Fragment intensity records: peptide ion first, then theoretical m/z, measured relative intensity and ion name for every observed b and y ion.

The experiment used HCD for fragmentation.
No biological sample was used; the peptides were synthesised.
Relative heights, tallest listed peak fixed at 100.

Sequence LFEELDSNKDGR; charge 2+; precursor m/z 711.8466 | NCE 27
175.119 6 y1
232.140 100 y2
261.160 57 b2
347.167 13 y3
390.202 25 b3
396.186 2 y7(2+)
452.728 9 y8(2+)
475.262 6 y4
517.249 24 y9(2+)
519.245 34 b4
581.770 89 y10(2+)
589.305 10 y5
632.329 8 b5
655.305 77 y11(2+)
676.337 49 y6
747.356 9 b6
791.364 81 y7
834.388 2 b7
904.448 57 y8
1033.491 43 y9
1076.526 3 b9
1162.533 62 y10
1191.553 44 b10
1248.574 1 b11
1309.602 4 y11

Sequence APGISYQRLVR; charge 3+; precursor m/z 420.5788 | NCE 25
169.097 6 b2
175.119 2 y1
461.267 18 y7(2+)
517.809 9 y8(2+)
546.320 100 y9(2+)
594.846 28 y10(2+)

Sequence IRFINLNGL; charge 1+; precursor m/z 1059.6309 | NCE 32
270.192 8 b2
644.388 9 b5
757.472 5 b6
871.515 10 b7
928.536 11 b8
946.547 100 y8

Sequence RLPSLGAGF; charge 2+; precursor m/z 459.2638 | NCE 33
166.086 100 y1
223.108 73 y2
270.192 11 b2
294.145 4 y3
312.695 7 b6(2+)
351.166 2 y4
454.277 17 b4
567.361 16 b5
624.383 74 b6
648.335 2 y7
695.420 60 b7
752.441 62 b8

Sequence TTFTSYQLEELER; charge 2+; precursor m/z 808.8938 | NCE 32
175.119 29 y1
203.103 31 b2
304.162 8 y2
417.246 14 y3
546.288 24 y4
675.331 38 y5
788.415 59 y6
916.473 58 y7
1079.537 67 y8
1166.569 100 y9
1267.616 68 y10
1414.685 27 y11

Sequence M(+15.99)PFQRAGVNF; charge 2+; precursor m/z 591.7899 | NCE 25
166.086 34 y1
245.095 37 b2
280.129 75 y2
379.198 4 y3
392.164 21 b3
402.695 7 b7(2+)
436.219 5 y4
452.229 20 b8(2+)
469.746 14 y8(2+)
507.256 7 y5
509.250 100 b9(2+)
518.272 51 y9(2+)
520.222 11 b4
663.357 35 y6
676.324 12 b5
747.361 12 b6
791.416 63 y7
804.382 14 b7
903.451 71 b8
938.484 82 y8
1017.493 15 b9
1035.537 57 y9

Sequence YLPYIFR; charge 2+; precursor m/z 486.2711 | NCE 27
175.119 2 y1
277.155 13 b2
322.187 2 y2
348.197 96 y5(2+)
374.207 1 b3
404.739 1 y6(2+)
435.271 13 y3
598.335 15 y4
695.388 100 y5

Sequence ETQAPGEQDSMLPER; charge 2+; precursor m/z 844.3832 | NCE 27
175.119 4 y1
359.156 15 b3
401.214 34 y3
430.193 19 b4
514.298 6 y4
629.790 67 y11(2+)
665.309 16 y12(2+)
713.310 1 b7
729.338 6 y13(2+)
732.371 7 y6
847.398 6 y7
975.456 9 y8
1104.499 2 y9
1161.521 6 y10
1258.573 100 y11
1287.552 5 b12
1329.610 12 y12

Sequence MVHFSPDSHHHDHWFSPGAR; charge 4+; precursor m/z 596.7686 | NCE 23
368.175 38 b3
400.230 25 y4
410.709 12 y7(2+)
479.238 12 y8(2+)
487.262 38 y5
522.221 12 b13(3+)
524.240 100 y13(3+)
584.248 62 b14(3+)
588.256 25 b10(2+)
605.281 12 y10(2+)
623.944 38 y16(3+)
633.271 25 b15(3+)
634.331 50 y6
662.281 25 b16(3+)
672.966 62 y17(3+)
673.810 12 y11(2+)
718.653 62 y18(3+)
782.829 50 b13(2+)
814.355 25 b7